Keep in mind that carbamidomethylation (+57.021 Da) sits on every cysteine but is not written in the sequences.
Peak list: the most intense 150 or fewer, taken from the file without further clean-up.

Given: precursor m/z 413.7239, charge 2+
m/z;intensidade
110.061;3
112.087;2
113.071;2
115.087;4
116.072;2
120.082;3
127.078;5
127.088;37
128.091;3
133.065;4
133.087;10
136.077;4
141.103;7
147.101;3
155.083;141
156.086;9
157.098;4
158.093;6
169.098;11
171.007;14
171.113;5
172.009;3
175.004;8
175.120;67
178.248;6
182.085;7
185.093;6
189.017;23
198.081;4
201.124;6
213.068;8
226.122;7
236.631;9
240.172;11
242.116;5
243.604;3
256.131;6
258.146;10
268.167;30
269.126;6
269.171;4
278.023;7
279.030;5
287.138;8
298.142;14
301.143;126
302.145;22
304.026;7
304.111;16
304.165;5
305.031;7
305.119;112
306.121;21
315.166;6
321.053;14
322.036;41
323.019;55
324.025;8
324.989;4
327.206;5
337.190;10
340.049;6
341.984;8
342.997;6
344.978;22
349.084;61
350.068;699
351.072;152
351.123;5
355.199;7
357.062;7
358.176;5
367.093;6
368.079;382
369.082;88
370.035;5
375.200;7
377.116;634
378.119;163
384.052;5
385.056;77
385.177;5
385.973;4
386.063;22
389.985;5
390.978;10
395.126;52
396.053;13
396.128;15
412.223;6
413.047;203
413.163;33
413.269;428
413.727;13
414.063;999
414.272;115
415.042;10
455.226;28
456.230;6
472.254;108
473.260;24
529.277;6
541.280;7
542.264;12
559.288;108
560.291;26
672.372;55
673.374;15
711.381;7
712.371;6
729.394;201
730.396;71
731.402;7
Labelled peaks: 112.09 is immonium R-NH3, 127.09 is a2, 128.09 is a2 13C, 155.08 is b2, 156.09 is b2 13C, 158.09 is y1-NH3, 175.12 is y1, 236.63 is y4++, 240.17 is a3, 256.13 is int(SPA), 258.15 is int(GLS), 268.17 is b3, 269.17 is b3 13C, 287.14 is y2-NH3, 298.14 is int(PAE), 304.17 is y2, 327.21 is a4, 337.19 is b4-H2O, 355.20 is b4, 358.18 is y3-NH3, 375.20 is y3, 385.18 is int(SPAE), 413.73 is p++, 455.23 is y4-NH3, 456.23 is y4-NH3 13C, 472.25 is y4, 473.26 is y4 13C, 541.28 is y5-H2O, 542.26 is y5-NH3, 559.29 is y5, 560.29 is y5 13C, 672.37 is y6, 673.37 is y6 13C, 711.38 is y7-H2O, 712.37 is y7-NH3, 729.39 is y7, 730.40 is y7 13C, 731.40 is y7 13C2
Possible peptides:
- PGLSPAER (99%)
Modified residues: none; Molecular formula: C35H59N11O12; Calculated mass: 825.4345 Da; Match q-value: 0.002; Protein match: Acyl-CoA dehydrogenase family member 11 (ACAD11, Q709F0); Protein positions: 135-142; Organism: Homo sapiens; Residues the ladder does not order: none

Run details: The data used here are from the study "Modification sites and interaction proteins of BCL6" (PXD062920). Origin (species): Homo sapiens. The sample: material: BCL6 immunocomplex gel band; extract: BCL6 immunoprecipitation, in-gel trypsin digest; treatment: bait: BCL6. Protein digestion was performed with trypsin. Instrument: Orbitrap Fusion Lumos (fragmentation by HCD).